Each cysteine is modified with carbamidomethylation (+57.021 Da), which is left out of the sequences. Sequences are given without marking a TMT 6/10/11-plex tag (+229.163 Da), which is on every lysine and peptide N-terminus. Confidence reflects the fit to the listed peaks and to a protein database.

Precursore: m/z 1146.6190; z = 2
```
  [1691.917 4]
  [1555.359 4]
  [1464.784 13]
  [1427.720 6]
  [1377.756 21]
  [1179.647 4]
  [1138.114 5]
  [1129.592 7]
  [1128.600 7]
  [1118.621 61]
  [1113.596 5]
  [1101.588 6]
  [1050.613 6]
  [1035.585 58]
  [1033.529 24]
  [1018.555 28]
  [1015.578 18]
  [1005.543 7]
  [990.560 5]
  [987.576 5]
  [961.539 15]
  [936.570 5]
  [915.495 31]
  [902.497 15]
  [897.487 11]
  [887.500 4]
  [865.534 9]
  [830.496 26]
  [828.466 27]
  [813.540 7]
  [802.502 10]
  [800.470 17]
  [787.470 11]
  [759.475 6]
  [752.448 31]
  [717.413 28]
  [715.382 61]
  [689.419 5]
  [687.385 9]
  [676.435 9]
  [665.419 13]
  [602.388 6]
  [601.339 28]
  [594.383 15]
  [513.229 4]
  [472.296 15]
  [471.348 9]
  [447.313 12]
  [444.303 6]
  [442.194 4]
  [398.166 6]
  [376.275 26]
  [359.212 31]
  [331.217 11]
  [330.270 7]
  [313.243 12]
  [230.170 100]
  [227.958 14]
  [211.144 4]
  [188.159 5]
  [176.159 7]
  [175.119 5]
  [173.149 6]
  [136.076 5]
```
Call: EIENISPTENAISAFAK (0.90)
Theoretical neutral mass: 2291.2415 Da | Cleavages seen: 15 of 16 | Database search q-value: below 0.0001 | Protein: FI07923p (Karybeta3, Q9VN44) | Location: 963-979 | Taxon: Drosophila melanogaster
Peak annotations: intact tag = 230.170, a1 = 331.217, b1 = 359.212, y1 = 376.275, int PTEN = 442.194, a2 = 444.303, y2 = 447.313, b2 = 472.296, int PTENA = 513.229, y3 = 594.383, b3 = 601.339, y4 = 665.419, a4 = 687.385, b4 = 715.382, y5 = 752.448, a5 = 800.470, b5 = 828.466, y6 = 865.534, a6 = 887.500, b6-H2O = 897.487, b6 = 915.495, y7 = 936.570, y8 = 1050.613, b8 = 1113.596, precursor-NH3^2 = 1138.114, y9 = 1179.647, y11 = 1377.756, b11 = 1427.720, y12 = 1464.784, y14 = 1691.917

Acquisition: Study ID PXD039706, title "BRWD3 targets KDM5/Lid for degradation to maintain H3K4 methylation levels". Species of origin: Drosophila melanogaster. The sample: material: embryos; time: 18-24 h after egg laying; extract: anti-HA immunoprecipitation; mixed conditions: BRWD3-HA IP and Oregon-R control IP, 3 replicates each. Digest: trypsin. These are HCD spectra acquired on Orbitrap Fusion.